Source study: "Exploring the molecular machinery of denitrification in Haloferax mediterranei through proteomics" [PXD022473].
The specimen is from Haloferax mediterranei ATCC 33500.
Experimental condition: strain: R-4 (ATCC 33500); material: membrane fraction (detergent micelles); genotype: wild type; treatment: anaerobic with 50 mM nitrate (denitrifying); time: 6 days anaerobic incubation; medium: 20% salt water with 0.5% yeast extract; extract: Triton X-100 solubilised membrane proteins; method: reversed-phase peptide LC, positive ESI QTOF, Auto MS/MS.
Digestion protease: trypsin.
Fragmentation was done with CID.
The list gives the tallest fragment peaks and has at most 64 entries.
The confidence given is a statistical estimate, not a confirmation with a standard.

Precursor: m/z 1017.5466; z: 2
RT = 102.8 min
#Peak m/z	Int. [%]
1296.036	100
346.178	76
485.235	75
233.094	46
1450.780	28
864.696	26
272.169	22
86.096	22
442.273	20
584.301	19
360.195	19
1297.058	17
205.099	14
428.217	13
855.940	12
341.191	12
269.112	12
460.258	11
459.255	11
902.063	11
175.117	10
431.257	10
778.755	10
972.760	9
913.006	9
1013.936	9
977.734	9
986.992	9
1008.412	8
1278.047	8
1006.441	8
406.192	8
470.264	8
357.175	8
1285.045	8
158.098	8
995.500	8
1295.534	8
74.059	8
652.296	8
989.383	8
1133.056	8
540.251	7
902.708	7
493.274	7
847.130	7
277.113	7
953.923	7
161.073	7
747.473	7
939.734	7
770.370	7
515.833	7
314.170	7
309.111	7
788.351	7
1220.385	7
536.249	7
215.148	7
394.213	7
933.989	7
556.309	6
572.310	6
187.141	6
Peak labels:
175.117 → y1 +R
272.169 → y2 +P
442.273 → y4 +AV
1450.780 → y13
357.175 → b3 +(carb)-ALE
428.217 → b4 +A
485.235 → b5 +G
584.301 → b6 +V
556.309 → a6
314.170 → LEA internal
86.096 → immonium L/I
Suggested sequence: (carb)-ALEAGVPVEEIQAIEAVPR (about even)